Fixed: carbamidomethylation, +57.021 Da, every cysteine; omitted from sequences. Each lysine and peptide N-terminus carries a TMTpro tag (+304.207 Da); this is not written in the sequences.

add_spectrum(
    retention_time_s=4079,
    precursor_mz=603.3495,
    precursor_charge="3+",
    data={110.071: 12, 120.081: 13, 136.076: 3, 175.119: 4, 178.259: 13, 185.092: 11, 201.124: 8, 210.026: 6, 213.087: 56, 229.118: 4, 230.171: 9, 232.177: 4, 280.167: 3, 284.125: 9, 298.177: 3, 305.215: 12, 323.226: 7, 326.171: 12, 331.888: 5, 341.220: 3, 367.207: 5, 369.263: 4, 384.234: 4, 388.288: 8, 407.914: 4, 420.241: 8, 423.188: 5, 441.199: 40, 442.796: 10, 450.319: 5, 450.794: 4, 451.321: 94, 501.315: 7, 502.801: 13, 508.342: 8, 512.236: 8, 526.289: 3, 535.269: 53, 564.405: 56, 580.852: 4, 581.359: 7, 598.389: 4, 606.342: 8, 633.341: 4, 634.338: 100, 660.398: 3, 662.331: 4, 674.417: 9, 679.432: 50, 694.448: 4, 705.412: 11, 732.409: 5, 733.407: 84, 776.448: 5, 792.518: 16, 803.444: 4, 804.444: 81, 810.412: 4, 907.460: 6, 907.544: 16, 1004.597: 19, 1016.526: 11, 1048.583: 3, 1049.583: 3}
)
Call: DDVVAPDLDLK, 99%
PTMs: only the fixed ones | Calculated monoisotopic mass: 1807.0224 Da | Mass error: +2.3 ppm | Matched intensity: 78% | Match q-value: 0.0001 | Organism: Mus musculus | Observed mass: 1807.027 Da
Assigned peaks:
mz,ion
634.338,b3
451.321,y1
733.407,b4
804.444,b5
213.087,PD internal
564.405,y2
535.269,b2
679.432,y3
441.199,PDLD internal
1004.597,y6
792.518,y4
907.544,y5
502.801,y6^2+
305.215,cleaved tag
326.171,PDL internal
1016.526,b7
185.092,PD-CO internal
705.412,a4
284.125,APD internal
201.124,DL-CO internal
420.241,b1
606.342,a3
776.448,a5
229.118,DL internal

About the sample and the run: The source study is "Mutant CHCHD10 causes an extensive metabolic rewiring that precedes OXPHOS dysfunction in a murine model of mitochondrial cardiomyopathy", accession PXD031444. The origin of the sample is Mus musculus. The sample: material: heart. Proteins were proteolysed with trypsin. The instrument in this experiment was Orbitrap Fusion Lumos; ions were fragmented by HCD.